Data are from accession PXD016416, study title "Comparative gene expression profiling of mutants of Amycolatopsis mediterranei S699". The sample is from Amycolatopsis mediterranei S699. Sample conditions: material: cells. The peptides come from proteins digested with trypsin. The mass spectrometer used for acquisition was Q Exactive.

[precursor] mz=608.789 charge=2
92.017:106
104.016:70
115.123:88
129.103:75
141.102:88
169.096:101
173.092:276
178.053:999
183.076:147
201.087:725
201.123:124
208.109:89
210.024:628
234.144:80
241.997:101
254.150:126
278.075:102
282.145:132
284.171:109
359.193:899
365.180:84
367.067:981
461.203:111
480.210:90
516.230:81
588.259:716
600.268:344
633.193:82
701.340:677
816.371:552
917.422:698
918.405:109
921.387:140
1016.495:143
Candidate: EAVTDLGGDPDK 0.99
Elemental formula: C50H81N13O22; Matched intensity: 57%; Cleavages seen: 6 of 11; Precursor neutral mass: 1215.563 Da
Labelled peaks: {"y1-H2O": 129.103, "a2": 173.092, "b2-H2O": 183.076, "b2": 201.087, "int VT": 201.123, "b3-H2O": 282.145, "y3": 359.193, "b5": 516.230, "y6": 588.259, "parent-NH3^2+": 600.268, "y7": 701.340, "y8": 816.371, "y9": 917.422, "y10": 1016.495}